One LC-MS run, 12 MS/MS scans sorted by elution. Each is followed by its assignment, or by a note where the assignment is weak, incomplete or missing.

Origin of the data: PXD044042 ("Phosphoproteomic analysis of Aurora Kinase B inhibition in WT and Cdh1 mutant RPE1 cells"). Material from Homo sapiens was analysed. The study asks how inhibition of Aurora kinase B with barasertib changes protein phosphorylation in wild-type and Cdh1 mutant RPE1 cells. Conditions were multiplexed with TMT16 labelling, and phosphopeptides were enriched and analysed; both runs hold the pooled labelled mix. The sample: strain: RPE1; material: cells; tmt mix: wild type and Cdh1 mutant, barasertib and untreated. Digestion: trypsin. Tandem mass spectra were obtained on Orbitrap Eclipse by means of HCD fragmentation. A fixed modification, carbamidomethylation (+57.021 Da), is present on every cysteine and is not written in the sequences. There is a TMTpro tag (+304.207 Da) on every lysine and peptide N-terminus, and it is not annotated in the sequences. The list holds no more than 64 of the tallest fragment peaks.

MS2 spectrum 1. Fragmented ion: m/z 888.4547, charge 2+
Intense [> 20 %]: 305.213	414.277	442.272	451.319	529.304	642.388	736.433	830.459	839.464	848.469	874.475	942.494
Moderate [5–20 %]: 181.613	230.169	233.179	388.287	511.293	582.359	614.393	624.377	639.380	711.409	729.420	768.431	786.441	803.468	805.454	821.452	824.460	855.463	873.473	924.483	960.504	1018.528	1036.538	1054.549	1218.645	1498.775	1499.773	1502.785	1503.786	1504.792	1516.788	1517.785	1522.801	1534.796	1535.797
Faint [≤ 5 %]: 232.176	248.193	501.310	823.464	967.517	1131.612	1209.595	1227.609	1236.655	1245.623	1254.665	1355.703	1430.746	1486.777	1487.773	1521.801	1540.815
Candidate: HSLSGSS(+79.97)PGMK
Reliability: 0.90
Alternatives: HSLSGS(+79.97)SPGMK [0.05]
Same sequence; the site is what is uncertain.
Formula: C60[13C]14H125N16[15N]4O25PS
Bonds covered: 10 of 10
Species: Homo sapiens
Observed mass: 1774.895 Da
Ion assignments, assuming the first: 736.43 [y_4]; 942.49 [b_7-H3PO4]; 442.27 [b_1]; 839.46 [prec-H3PO4++]; 451.32 [y_1]; 529.30 [b_2]; 414.28 [a_1]; 642.39 [b_3]; 305.21 [whole tag]; 786.44 [b_5]; 729.42 [b_4]; 582.36 [y_2]; 805.45 [y_5-H3PO4]; 614.39 [a_3]; 873.47 [b_6]; 624.38 [b_3-H2O]; 639.38 [y_3]; 855.46 [b_6-H2O]; 511.29 [b_2-H2O]; 711.41 [b_4-H2O]; 768.43 [b_5-H2O]; 1036.54 [y_8-H3PO4]; 1236.66 [y_10-H3PO4]; 1227.61 [b_10-H3PO4]; 501.31 [a_2]

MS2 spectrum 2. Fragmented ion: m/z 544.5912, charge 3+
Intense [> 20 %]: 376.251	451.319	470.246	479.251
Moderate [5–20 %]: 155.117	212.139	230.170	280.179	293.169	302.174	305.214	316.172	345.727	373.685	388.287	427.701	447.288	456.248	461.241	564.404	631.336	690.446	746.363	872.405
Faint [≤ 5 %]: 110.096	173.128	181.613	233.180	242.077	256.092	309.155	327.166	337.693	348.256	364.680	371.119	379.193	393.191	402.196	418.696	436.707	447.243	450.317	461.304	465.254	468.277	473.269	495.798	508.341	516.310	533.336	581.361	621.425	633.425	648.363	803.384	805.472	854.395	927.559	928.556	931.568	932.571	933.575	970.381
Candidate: AAS(+79.97)DDGS(+79.97)LK
Reliability: 0.99
Formula: C50[13C]14H110N12[15N]4O28P2
Bonds covered: 4 of 8
Species: Homo sapiens
Observed mass: 1630.752 Da
Ion assignments: 451.32 [y_1]; 376.25 [b_1]; 631.34 [b_4-H3PO4]; 746.36 [b_5-H3PO4]; 305.21 [whole tag]; 345.73 [y_4-H3PO4++]; 564.40 [y_2]; 690.45 [y_4-H3PO4]; 447.29 [b_2]; 803.38 [b_6-H3PO4]; 348.26 [a_1]; 970.38 [b_7-H3PO4]; 633.43 [y_3-H3PO4]; 516.31 [b_3-H3PO4]; 805.47 [y_5-H3PO4]

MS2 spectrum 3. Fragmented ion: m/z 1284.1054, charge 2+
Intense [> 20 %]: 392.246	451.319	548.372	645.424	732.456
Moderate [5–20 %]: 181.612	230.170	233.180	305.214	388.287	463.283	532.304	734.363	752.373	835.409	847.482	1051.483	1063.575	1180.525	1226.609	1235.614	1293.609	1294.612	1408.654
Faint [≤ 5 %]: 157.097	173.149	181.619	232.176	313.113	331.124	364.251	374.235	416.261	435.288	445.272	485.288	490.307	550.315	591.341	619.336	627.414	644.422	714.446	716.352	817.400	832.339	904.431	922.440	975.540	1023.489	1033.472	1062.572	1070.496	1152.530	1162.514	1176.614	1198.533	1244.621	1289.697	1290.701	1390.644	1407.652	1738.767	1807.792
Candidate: SASS(+79.97)DTSEELNSQDSPPK
Reliability: 0.50
Alternatives: SASSDT(+79.97)SEELNSQDSPPK [0.25]; SASSDTS(+79.97)EELNSQDSPPK [0.15]; SAS(+79.97)SDTSEELNSQDSPPK [0.05]
Same sequence; the site is what is uncertain.
Species: Homo sapiens
Observed mass: 2566.196 Da
Ion assignments, assuming the first: 645.42 [y_3]; 548.37 [y_2]; 451.32 [y_1]; 732.46 [y_4]; 392.25 [b_1]; 734.36 [b_5-H3PO4]; 305.21 [whole tag]; 532.30 [b_3-H2O]; 1180.53 [b_9-H3PO4]; 463.28 [b_2]; 1051.48 [b_8-H3PO4]; 847.48 [y_5]; 835.41 [b_6-H3PO4]; 1294.61 [b_10-H3PO4 isotope]; 1408.65 [b_11-H3PO4 isotope]; 1063.58 [y_7 isotope]; 1293.61 [b_10-H3PO4]; 619.34 [b_4-H3PO4]; 627.41 [y_3-H2O]; 922.44 [b_7-H3PO4]; 435.29 [a_2]; 1062.57 [y_7]; 550.32 [b_3]; 364.25 [a_1]; 1407.65 [b_11-H3PO4]; 832.34 [b_5]; 1176.61 [y_8]; 975.54 [y_6]; 714.45 [y_4-H2O]; 445.27 [b_2-H2O]; 1290.70 [y_9 isotope]; 1289.70 [y_9]; 313.11 [int. SQD-H2O]; 331.12 [int. SQD]

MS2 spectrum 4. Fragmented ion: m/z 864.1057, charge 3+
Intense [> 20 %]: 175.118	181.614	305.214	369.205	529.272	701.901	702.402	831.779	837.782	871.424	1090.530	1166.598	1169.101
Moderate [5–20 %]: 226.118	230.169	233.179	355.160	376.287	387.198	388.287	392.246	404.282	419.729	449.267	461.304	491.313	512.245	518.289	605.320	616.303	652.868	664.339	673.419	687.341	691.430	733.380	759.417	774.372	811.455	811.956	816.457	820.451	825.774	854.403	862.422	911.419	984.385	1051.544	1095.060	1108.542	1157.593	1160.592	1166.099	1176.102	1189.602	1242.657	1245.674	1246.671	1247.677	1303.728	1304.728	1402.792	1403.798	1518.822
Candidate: SGS(+79.97)SQELDVKPSASPQER
Reliability: 0.75
Alternatives: SGSS(+79.97)QELDVKPSASPQER [0.20]
Same sequence; the site is what is uncertain.
Species: Homo sapiens
Observed mass: 2589.295 Da
Ion assignments, assuming the first: 871.42 [y_8]; 175.12 [y_1]; 702.40 [y_10++ isotope]; 529.27 [y_4]; 1090.53 [b_8-H3PO4]; 701.90 [y_10++]; 305.21 [whole tag]; 518.29 [b_3-H3PO4]; 811.96 [b_10-H3PO4++ isotope]; 616.30 [y_5]; 392.25 [b_1]; 1304.73 [y_9 isotope]; 862.42 [b_6-H3PO4]; 512.25 [y_4-NH3]; 811.46 [b_10-H3PO4++]; 687.34 [y_6]; 854.40 [y_8-NH3]; 605.32 [b_4-H3PO4]; 1303.73 [y_9]; 449.27 [b_2]; 733.38 [b_5-H3PO4]; 1402.79 [y_10]; 1189.60 [b_9-H3PO4]; 759.42 [y_11++]; 355.16 [int. PQE]; 774.37 [y_7]

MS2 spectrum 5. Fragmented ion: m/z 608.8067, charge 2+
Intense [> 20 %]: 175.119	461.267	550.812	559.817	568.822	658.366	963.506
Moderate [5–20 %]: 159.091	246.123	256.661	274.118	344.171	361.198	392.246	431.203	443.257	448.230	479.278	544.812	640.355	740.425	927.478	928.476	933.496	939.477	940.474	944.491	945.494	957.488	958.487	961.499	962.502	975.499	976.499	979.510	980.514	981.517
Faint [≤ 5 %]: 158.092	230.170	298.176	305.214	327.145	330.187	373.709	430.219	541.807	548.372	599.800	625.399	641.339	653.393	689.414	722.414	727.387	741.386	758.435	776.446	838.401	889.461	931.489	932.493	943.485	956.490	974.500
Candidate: SS(+79.97)PLSWR
Reliability: 0.99
Formula: C45[13C]7H83N12[15N]2O17P
Bonds covered: 5 of 6
Species: Homo sapiens
Observed mass: 1215.599 Da
Ion assignments: 559.82 [prec-H3PO4++]; 658.37 [y_5]; 461.27 [b_2-H3PO4]; 175.12 [y_1]; 448.23 [y_3]; 361.20 [y_2]; 159.09 [imm W]; 344.17 [y_2-NH3]; 274.12 [int. SW]; 431.20 [y_3-NH3]; 640.36 [y_5-H2O]; 392.25 [b_1]; 246.12 [int. SW-CO]; 641.34 [y_5-NH3]; 158.09 [y_1-NH3]; 838.40 [b_5-H2O]; 758.44 [b_5-H3PO4]; 305.21 [whole tag]; 599.80 [prec-H2O++]; 727.39 [y_6-H3PO4]; 298.18 [int. PLS]; 430.22 [y_3-H2O]

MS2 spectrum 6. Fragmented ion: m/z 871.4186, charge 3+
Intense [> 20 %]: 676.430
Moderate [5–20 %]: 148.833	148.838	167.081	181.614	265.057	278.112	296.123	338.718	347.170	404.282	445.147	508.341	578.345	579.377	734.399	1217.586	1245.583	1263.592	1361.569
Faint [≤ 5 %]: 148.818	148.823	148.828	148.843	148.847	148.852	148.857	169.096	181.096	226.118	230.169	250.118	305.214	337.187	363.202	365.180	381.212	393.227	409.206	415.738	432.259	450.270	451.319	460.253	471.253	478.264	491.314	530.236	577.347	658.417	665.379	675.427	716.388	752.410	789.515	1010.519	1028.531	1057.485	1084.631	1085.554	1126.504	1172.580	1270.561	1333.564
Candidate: VSSSS(+79.97)PQSGCPS(+79.97)PTIPAGK
Reliability: 0.80
Alternatives: VSSSSPQS(+79.97)GCPS(+79.97)PTIPAGK [0.15]
Same sequence; the site is what is uncertain.
Species: Homo sapiens
Observed mass: 2611.234 Da
Ion assignments, assuming the first: 676.43 [y_4]; 508.34 [y_2]; 734.40 [b_5-H3PO4]; 579.38 [y_3]; 338.72 [y_4++]; 404.28 [b_1]; 578.35 [b_3]; 1263.59 [b_10-H3PO4]; 1361.57 [b_10]; 265.06 [int. S(+79.97)P]; 451.32 [y_1]; 1057.49 [b_7]; 491.31 [b_2]; 789.52 [y_5]; 577.35 [y_9-H3PO4++]; 658.42 [y_4-H2O]; 1126.50 [b_8-H2O]; 305.21 [whole tag]; 665.38 [b_4]; 226.12 [int. PQ]; 169.10 [int. PA]

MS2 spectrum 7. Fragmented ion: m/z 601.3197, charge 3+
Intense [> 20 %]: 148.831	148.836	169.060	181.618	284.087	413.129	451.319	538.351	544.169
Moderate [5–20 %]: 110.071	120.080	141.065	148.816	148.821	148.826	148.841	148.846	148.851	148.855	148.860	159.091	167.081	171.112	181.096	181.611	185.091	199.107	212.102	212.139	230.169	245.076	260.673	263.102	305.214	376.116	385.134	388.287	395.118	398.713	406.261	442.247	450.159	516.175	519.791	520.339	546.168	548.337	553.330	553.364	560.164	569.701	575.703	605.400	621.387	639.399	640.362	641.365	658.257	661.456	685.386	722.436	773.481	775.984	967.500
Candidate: TFSWAS(+79.97)VTSK
Reliability: 0.95
Formula: C67[13C]14H127N14[15N]4O25P
Bonds covered: 6 of 9
Species: Homo sapiens
Observed mass: 1800.937 Da
Ion assignments: 538.35 [y_2]; 451.32 [y_1]; 120.08 [imm F]; 621.39 [y_3-H2O]; 159.09 [imm W]; 305.21 [whole tag]; 639.40 [y_3]; 640.36 [b_3]; 553.33 [b_2]; 260.67 [y_2-H2O++]; 520.34 [y_2-H2O]; 406.26 [b_1]

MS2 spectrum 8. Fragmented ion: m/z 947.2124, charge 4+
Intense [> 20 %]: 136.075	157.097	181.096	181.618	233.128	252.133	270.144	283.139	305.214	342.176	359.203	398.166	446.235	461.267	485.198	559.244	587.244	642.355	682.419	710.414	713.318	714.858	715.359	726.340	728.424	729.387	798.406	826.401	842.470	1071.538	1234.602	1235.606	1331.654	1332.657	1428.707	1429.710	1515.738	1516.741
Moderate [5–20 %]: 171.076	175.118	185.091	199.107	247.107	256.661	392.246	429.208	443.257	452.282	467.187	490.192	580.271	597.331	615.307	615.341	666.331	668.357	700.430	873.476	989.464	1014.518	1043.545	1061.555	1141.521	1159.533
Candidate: SS(+79.97)PGLYTSPGQDSLQPTAVSPPYGGDISPVSPSR
Reliability: 0.98
Formula: C156[13C]7H255N40[15N]2O59P
Bonds covered: 17 of 33
Species: Homo sapiens
Observed mass: 3784.820 Da
Ion assignments: 461.27 [b_2-H3PO4]; 715.36 [y_14++ isotope]; 136.08 [imm Y]; 826.40 [b_5]; 1429.71 [y_14 isotope]; 713.32 [b_4]; 714.86 [y_14++]; 398.17 [int. PGQD]; 842.47 [y_8]; 1332.66 [y_13 isotope]; 1428.71 [y_14]; 1331.65 [y_13]; 729.39 [y_7]; 642.36 [y_6]; 1071.54 [y_11]; 283.14 [int. PGQ]; 181.10 [int. PT-H2O]; 587.24 [int. PPYGGD]; 1516.74 [y_15 isotope]; 798.41 [a_5]; 446.24 [y_4]; 252.13 [int. PTA-H2O]; 1235.61 [y_12 isotope]; 1234.60 [y_12]; 359.20 [y_3]; 270.14 [int. PTA]; 342.18 [y_3-NH3]; 305.21 [whole tag]; 1515.74 [y_15]; 157.10 [int. SP-CO]; 559.24 [b_2]; 728.42 [b_5-H3PO4]; 485.20 [int. PGQDS]; 490.19 [int. PYGGD]; 392.25 [b_1]; 615.34 [b_4-H3PO4]; 989.46 [b_6]; 185.09 [int. SP]; 199.11 [int. PT]; 175.12 [y_1]; 666.33 [y_13++]; 1014.52 [y_10]; 429.21 [y_4-NH3]; 1159.53 [b_8-H2O]

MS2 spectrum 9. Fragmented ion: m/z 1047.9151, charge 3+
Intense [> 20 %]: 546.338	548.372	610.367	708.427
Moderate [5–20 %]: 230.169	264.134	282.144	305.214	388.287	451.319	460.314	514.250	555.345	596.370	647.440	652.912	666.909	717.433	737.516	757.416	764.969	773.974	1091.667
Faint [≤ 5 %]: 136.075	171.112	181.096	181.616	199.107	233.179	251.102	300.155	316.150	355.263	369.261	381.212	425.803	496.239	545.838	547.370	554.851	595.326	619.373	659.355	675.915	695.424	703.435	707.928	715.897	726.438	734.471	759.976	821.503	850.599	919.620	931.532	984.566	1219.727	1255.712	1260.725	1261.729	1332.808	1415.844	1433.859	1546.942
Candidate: KLS(+79.97)GDQITLPTTVDYSSVPK
Reliability: 0.99
Formula: C119[13C]21H233N26[15N]6O45P
Bonds covered: 11 of 19
Species: Homo sapiens
Observed mass: 3140.723 Da
Ion assignments: 548.37 [y_2]; 546.34 [b_5-H3PO4++]; 610.37 [b_6-H3PO4++]; 451.32 [y_1]; 666.91 [b_7-H3PO4++]; 514.25 [int. PTTVD]; 282.14 [int. PTT-H2O]; 737.52 [b_1]; 305.21 [whole tag]; 757.42 [b_8-H2O++]; 1091.67 [b_5-H3PO4]; 460.31 [b_3-H3PO4++]; 773.97 [b_9-H3PO4++]; 647.44 [y_3]; 821.50 [y_5]; 734.47 [y_4]; 1219.73 [b_6-H3PO4]; 595.33 [b_5++]; 984.57 [y_6]; 181.10 [int. PT-H2O]; 199.11 [int. PT]; 251.10 [int. YS]; 300.16 [int. PTT]; 659.36 [b_6++]; 316.15 [int. TVD]; 1332.81 [b_7-H3PO4]; 425.80 [b_2++]; 369.26 [b_1++]; 1433.86 [b_8-H3PO4]; 715.90 [b_7++]; 171.11 [int. PT-CO]; 919.62 [b_3-H3PO4]; 850.60 [b_2]; 136.08 [imm Y]; 1546.94 [b_9-H3PO4]

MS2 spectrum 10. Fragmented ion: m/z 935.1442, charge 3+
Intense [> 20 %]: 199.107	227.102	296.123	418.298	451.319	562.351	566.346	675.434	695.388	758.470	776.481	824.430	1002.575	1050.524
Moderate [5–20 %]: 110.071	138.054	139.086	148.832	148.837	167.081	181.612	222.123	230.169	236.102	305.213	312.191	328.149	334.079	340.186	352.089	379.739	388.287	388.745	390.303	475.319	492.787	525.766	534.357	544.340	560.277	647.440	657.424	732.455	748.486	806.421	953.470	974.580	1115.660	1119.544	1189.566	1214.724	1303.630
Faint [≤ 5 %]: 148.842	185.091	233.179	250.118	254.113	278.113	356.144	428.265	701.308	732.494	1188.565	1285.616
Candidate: LGSLTPEIVSTPSS(+79.97)PEEEDK
Reliability: 0.90
Alternatives: LGSLTPEIVSTPS(+79.97)SPEEEDK [0.05]
Same sequence; the site is what is uncertain.
Formula: C106[13C]14H198N23[15N]4O46P
Bonds covered: 15 of 19
Species: Homo sapiens
Observed mass: 2802.411 Da
Ion assignments, assuming the first: 776.48 [b_5]; 227.10 [int. PE]; 1002.58 [b_7]; 451.32 [y_1]; 675.43 [b_4]; 562.35 [b_3]; 566.35 [y_2]; 824.43 [y_4]; 199.11 [int. TP]; 418.30 [b_1]; 1050.52 [y_6]; 758.47 [b_5-H2O]; 695.39 [y_3]; 305.21 [whole tag]; 340.19 [int. PEI]; 647.44 [a_4]; 1119.54 [y_7-H3PO4]; 1115.66 [b_8]; 475.32 [b_2]; 560.28 [y_7-H3PO4++]; 167.08 [int. PS-H2O]; 748.49 [a_5]; 334.08 [int. PSS(+79.97)-H2O]; 544.34 [b_3-H2O]; 525.77 [y_6++]; 657.42 [b_4-H2O]; 352.09 [int. PSS(+79.97)]; 390.30 [a_1]; 312.19 [int. LTP]; 974.58 [a_7]; 806.42 [y_4-H2O]; 953.47 [y_5]; 1214.72 [b_9]; 328.15 [int. TPE]; 534.36 [a_3]; 1303.63 [y_9-H3PO4]; 701.31 [y_9++]; 356.14 [int. PEE]; 185.09 [int. PS]

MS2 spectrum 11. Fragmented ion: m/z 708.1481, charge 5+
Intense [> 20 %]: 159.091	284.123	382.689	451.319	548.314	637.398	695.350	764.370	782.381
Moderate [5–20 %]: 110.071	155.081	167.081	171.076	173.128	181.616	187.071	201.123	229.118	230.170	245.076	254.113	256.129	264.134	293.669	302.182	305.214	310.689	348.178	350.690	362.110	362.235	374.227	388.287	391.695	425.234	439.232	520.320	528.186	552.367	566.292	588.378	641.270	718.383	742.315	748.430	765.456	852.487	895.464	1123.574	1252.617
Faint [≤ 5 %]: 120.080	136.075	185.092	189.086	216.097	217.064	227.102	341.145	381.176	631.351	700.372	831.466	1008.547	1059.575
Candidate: GWM(+15.99)SILDEPGEPPS(+79.97)PSLTTTSTSQWK
Reliability: 0.50
Alternatives: GWM(+15.99)SILDEPGEPPSPS(+79.97)LTTTSTSQWK [0.10]; GWM(+15.99)SILDEPGEPPSPSLTTTS(+79.97)TSQWK [0.05]; GWM(+15.99)SILDEPGEPPSPSLT(+79.97)TTSTSQWK [0.05]
Same sequence; the site is what is uncertain.
Observed mass: 3535.704 Da
Ion assignments, assuming the first: 451.32 [y_1]; 637.40 [y_2]; 284.12 [int. EPG]; 782.38 [b_4]; 548.31 [b_2]; 159.09 [imm W]; 764.37 [b_4-H2O]; 695.35 [b_3]; 895.46 [b_5]; 310.69 [y_2-NH3++]; 305.21 [whole tag]; 362.11 [int. PPS(+79.97)]; 155.08 [int. PG]; 748.43 [y_3-NH3]; 362.24 [b_1]; 718.38 [b_4-CH4SO]; 173.13 [int. SI-CO]; 229.12 [int. LD]; 852.49 [y_4]; 1252.62 [b_8]; 765.46 [y_3]; 167.08 [int. PS-H2O]; 245.08 [int. DE]; 171.08 [int. TS-H2O]; 201.12 [int. SI]; 520.32 [a_2]; 1123.57 [b_7]; 187.07 [int. GE]; 381.18 [int. PGEP]; 185.09 [int. PS]; 216.10 [int. SQ]; 189.09 [int. TS]; 1059.58 [b_7-CH4SO]; 631.35 [b_3-CH4SO]; 831.47 [b_5-CH4SO]; 227.10 [int. EP]; 1008.55 [b_6]

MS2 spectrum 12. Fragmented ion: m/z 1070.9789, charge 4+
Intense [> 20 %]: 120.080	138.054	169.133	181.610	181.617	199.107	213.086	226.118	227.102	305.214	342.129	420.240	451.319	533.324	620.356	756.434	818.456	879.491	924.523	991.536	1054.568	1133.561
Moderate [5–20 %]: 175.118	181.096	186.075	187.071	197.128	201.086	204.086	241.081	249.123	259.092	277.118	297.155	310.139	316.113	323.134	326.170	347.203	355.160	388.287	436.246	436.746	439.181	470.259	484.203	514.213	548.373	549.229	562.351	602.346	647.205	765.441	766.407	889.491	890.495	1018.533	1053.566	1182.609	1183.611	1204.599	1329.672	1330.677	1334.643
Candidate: DLSPTAEDAELS(+79.97)DFEECEETGELFEEPAPQALATR
Reliability: 0.65
Alternatives: DLSPTAEDAELSDFEECEET(+79.97)GELFEEPAPQALATR [0.25]
Same sequence; the site is what is uncertain.
Species: Homo sapiens
Observed mass: 4279.886 Da
Ion assignments, assuming the first: 924.52 [y_9]; 620.36 [b_3]; 120.08 [imm F]; 756.43 [y_7]; 420.24 [b_1]; 533.32 [b_2]; 1054.57 [y_10 isotope]; 1133.56 [b_8]; 818.46 [b_5]; 305.21 [whole tag]; 1330.68 [y_12 isotope]; 602.35 [b_3-H2O]; 1053.57 [y_10]; 1183.61 [y_11 isotope]; 1018.53 [b_7]; 316.11 [int. AED]; 890.50 [b_6 isotope]; 347.20 [y_3]; 1182.61 [y_11]; 297.16 [int. APQ]; 889.49 [b_6]; 1204.60 [b_9]; 175.12 [y_1]; 514.21 [int. PTAED]; 1329.67 [y_12]